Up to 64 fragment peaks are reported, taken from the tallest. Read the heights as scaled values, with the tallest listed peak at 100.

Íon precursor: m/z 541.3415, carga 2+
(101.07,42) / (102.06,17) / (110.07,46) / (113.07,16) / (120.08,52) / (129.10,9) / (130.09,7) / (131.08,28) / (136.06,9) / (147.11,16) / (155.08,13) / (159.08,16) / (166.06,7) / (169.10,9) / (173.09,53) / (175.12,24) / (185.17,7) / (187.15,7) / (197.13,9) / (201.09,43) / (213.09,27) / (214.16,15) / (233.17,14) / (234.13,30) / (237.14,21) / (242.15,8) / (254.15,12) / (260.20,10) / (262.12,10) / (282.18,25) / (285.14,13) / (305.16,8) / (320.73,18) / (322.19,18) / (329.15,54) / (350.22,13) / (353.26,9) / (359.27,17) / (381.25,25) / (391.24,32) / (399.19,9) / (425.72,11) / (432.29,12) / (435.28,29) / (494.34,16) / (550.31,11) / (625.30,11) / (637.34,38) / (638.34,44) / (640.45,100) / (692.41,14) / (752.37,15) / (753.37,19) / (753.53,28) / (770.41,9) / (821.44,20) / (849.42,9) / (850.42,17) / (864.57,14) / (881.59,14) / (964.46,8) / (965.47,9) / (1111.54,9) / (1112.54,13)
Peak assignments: 101.07 (Imm-Q); 102.06 (Imm-E); 129.10 (y1-H2O); 130.09 (y1-NH3); 147.11 (y1); 173.09 (a2); 201.09 (b2); 260.20 (y2); 282.18 (LPA internal); 320.73 (y6^2+); 329.15 (b3); 359.27 (y3); 381.25 (PAIV internal); 494.34 (PAIVL internal); 640.45 (y6); 753.53 (y7); 864.57 (y8-NH3); 881.59 (y8)
Proposed peptide: AEQLPAIVLK
Estimated probability: 0.99
Formula: C50H88N12O14
Mass error: +13.1 ppm
Explained intensity: 40%

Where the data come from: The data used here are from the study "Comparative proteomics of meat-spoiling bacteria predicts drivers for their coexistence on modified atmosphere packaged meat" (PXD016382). Experimental condition: material: bacterial cells; medium: meat simulation medium; time: exponential growth phase. Enzyme used for proteolysis: trypsin. Fragmentation was carried out by HCD, with Q Exactive HF-X as the instrument.